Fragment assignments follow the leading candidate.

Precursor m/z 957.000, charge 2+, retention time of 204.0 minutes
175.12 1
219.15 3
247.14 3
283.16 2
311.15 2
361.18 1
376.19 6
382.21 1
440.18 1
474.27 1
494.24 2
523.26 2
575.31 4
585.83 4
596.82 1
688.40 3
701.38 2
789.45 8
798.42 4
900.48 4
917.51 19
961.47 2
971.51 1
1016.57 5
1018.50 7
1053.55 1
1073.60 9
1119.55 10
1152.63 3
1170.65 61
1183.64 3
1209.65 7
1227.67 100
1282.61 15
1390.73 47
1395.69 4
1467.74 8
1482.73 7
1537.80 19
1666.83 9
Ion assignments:
  175.12 y1 +R
  361.18 y3 +AD
  474.27 y4 +L
  575.31 y5 +T
  688.40 y6 +L
  789.45 y7 +T
  917.51 y8 +Q
  1016.57 y9 +V
  1073.60 y10 +G
  1170.65 y11 +P
  585.83 y11^2
  1227.67 y12 +G
  1390.73 y13 +Y
  1537.80 y14 +F
  247.14 b2 +FV
  376.19 b3 +E
  523.26 b4 +F
  900.48 y8-17
  1209.65 y12-18
  219.15 a2
  382.21 internal PGVQ
  440.18 internal EFY
Leading candidate: FVEFYGPGVQTLTLADR
Match confidence: 0.99
Chemical formula: C89H133N21O26 | Monoisotopic mass: 1911.9731 Da | Intensity explained: 79% | Protein: aconitate hydratase (BN1205_067770, B9Q836) | Protein positions: 436-452

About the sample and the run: The study's record names Homo sapiens and Toxoplasma gondii RH. Sample conditions: strain: RH AP2XII-1 mAID / AP2XI-2 mAID; material: infected human foreskin fibroblast cells; genotype: AP2XII-1 and AP2XI-2 conditional double knockdown (auxin-inducible degron); treatment: indole-3-acetic acid (AP2 depletion); time: 48 h; medium: DMEM with 10% fetal bovine serum. The sample was digested using trypsin. Mass spectrometer: Q Exactive HF.